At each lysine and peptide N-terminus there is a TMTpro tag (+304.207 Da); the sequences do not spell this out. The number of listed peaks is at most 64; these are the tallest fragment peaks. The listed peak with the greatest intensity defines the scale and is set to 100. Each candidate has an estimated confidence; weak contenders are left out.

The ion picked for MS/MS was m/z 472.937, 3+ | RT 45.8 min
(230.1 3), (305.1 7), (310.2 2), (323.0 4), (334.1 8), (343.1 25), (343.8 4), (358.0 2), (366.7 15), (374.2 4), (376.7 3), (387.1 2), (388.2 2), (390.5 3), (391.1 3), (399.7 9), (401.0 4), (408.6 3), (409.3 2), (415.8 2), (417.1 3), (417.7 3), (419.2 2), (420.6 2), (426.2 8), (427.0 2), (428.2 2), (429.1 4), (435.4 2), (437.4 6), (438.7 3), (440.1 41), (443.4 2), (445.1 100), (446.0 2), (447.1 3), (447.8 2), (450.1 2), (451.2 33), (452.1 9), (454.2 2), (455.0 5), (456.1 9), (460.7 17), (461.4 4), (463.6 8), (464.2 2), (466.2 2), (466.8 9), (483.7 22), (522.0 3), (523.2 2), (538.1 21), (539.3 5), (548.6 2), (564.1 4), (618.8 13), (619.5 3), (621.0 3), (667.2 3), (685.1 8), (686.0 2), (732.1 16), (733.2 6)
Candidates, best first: {"DQALM[+15.9949]SK": "99%"}
Mods: oxidation on M5
Molecular formula: C48[13C]14H107N11[15N]4O19S
Theoretical neutral mass: 1415.7939 Da
Share of listed intensity explained: 45%
Bonds covered: 4 of 6
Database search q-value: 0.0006
Observed mass: 1415.789 Da
Fragment assignments: 343.1 = y3++, 366.7 = b4++, 399.7 = y4++, 426.2 = y5-H2O++, 440.1 = b5++, 451.2 = y1, 452.1 = y1 M+1, 466.8 = prec-H2O+++, 483.7 = b6++, 538.1 = y2, 667.2 = y3-H2O, 685.1 = y3, 686.0 = y3 M+1, 732.1 = b4, 733.2 = b4 M+1

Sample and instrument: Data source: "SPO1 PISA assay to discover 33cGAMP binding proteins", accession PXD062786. organism=Bacillus phage SPO1. The proteins were cleaved with trypsin. Recorded with CID fragmentation (instrument: Orbitrap Eclipse). MS2 resolution: low (0.5 m/z tolerance).